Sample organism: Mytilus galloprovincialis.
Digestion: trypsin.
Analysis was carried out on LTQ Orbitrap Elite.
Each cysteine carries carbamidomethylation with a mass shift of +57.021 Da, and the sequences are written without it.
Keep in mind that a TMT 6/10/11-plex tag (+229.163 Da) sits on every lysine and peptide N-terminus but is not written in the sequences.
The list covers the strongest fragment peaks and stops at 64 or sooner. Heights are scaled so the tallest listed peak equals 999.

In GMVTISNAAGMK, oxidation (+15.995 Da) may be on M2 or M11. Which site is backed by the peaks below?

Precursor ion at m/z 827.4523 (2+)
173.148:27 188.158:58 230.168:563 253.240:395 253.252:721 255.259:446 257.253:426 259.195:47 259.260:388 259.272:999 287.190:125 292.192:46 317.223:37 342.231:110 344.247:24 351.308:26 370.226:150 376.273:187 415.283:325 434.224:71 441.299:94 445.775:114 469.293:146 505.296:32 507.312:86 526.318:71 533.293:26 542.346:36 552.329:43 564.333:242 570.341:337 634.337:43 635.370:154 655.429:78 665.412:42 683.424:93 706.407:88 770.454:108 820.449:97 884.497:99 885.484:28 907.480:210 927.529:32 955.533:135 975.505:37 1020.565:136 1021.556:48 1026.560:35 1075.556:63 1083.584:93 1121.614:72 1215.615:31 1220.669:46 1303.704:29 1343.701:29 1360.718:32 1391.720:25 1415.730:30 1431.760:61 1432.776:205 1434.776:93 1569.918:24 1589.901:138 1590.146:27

The modification resides on M2; written in full, GM[Oxidation]VTISNAAGMK. Checked against y3+ at 564.333, y4+ at 635.370 and y7+ at 907.480: M2 fits, no fit for M11.

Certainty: 99%
Matched peaks: 230.168 [cleaved tag] | 259.195 [a1+] | 287.190 [b1+] | 370.226 [b2-CH4SO+] | 376.273 [y1+] | 434.224 [b2+] | 469.293 [b3-CH4SO+] | 505.296 [a3+] | 507.312 [y2+] | 533.293 [b3+] | 564.333 [y3+] | 570.341 [b4-CH4SO+] | 634.337 [b4+] | 635.370 [y4+] | 683.424 [b5-CH4SO+] | 706.407 [y5+] | 770.454 [b6-CH4SO+] | 820.449 [y6+] | 884.497 [b7-CH4SO+] | 907.480 [y7+] | 955.533 [b8-CH4SO+] | 1020.565 [y8+] | 1121.614 [y9+] | 1220.669 [y10+]